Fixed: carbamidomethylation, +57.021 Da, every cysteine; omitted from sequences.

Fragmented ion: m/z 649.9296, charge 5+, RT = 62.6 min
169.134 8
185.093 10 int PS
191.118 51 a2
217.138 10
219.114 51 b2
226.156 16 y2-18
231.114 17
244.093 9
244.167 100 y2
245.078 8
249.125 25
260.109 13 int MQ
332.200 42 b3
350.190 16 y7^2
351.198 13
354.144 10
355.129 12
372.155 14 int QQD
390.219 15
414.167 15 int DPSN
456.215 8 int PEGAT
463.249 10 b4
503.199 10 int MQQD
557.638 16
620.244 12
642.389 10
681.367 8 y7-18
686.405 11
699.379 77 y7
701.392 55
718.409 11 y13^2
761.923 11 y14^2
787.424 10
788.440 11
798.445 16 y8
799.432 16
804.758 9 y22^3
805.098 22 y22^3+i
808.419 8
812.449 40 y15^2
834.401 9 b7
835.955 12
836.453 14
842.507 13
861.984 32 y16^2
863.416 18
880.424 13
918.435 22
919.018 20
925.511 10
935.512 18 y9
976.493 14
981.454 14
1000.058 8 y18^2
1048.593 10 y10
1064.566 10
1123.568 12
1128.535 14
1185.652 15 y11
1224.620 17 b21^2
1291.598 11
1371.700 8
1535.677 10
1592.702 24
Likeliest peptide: AFLMQQDPSNDYLVTSHIHLHVPEGATPK (confidence 0.90)
PTMs: none
Elemental formula: C145H221N39O44S
Calculated monoisotopic mass: 3244.5975 Da
Error: +4.3 ppm
Explained intensity: 56%
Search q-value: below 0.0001
Protein: Lon protease homolog, mitochondrial (LONP1, A0A6J2CCJ2)
Protein positions: 824-852
Organism: Zalophus californianus
Measured neutral mass: 3244.612 Da
Residues whose order the peaks leave open: A1-F2, Q5-D7, P8-D11, Y12-L13, H17-I18, P23-T27, P28-K29

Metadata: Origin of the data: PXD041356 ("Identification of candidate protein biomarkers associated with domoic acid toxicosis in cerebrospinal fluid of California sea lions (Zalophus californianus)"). Sample species: Zalophus californianus. The sample: material: cerebrospinal fluid; setting: stranded animals in rehabilitation, collected post-mortem. Enzyme used for proteolysis: trypsin. Instrument: Orbitrap Fusion Lumos.